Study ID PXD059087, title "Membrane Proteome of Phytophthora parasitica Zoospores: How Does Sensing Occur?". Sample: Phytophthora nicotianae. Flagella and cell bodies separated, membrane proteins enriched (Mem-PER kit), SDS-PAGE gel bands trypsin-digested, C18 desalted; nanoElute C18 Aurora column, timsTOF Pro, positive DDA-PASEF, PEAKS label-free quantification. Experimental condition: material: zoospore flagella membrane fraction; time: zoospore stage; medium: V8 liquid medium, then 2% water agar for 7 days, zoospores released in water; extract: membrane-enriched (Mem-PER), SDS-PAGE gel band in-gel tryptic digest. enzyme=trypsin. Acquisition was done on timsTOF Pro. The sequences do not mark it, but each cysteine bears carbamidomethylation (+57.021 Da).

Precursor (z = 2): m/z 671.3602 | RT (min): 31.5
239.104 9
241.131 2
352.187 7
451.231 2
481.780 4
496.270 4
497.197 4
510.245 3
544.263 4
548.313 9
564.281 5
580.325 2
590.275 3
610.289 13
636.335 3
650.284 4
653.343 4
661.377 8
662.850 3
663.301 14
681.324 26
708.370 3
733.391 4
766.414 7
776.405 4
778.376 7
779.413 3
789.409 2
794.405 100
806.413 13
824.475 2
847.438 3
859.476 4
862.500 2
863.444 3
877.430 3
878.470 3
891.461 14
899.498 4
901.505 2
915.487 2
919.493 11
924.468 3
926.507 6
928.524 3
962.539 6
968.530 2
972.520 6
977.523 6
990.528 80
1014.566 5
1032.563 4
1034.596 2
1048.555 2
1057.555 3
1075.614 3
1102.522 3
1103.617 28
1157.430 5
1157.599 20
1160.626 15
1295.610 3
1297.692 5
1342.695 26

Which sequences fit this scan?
{"AITEEHIPVIGY": 0.99}

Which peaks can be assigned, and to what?
y2 (239.104), y3 (352.187), y5 (548.313), y10 (1157.599), b5 (544.263), b6 (681.324), b7 (794.405), b8 (891.461), b9 (990.528), b10 (1103.617), b11 (1160.626), b7-H2O (776.405), b9-H2O (972.520), a7 (766.414), a9 (962.539), a10 (1075.614), p-NH3^2 (662.850)

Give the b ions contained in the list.
b5, b6, b7, b8, b9, b10 and b11.